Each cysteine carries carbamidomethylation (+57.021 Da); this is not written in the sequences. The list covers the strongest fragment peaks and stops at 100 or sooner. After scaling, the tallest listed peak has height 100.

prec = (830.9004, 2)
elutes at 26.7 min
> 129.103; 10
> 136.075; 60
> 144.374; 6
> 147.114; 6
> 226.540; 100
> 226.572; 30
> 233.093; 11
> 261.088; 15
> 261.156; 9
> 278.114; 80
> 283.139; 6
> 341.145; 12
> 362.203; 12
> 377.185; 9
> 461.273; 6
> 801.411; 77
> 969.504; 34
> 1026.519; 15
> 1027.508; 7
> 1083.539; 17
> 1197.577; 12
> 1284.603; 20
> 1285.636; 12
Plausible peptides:
1. YNVSNGGPAPENVTNK, firm, 99%
Chemical formula: C70H109N21O26 | Calculated mass: 1659.7853 Da | Error: +0.6 ppm
Fragment annotation:
- b2, 278.114
- y7, 801.411
- imm(Y), 136.075
- y9, 969.504
- y13, 1284.603
- y11, 1083.539
- y10, 1026.519
- b2-NH3, 261.088
- y12, 1197.577
- internal PEN, 341.145
- y3, 362.203
- y1-H2O, 129.103
- y2, 261.156
- b3, 377.185
- y4, 461.273
- y1, 147.114
- internal GGPA, 283.139

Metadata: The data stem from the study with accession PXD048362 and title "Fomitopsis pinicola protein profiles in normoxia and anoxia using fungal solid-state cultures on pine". Origin (species): Fomitopsis pinicola. Protein cleavage by trypsin. Measured on Orbitrap Exploris 480.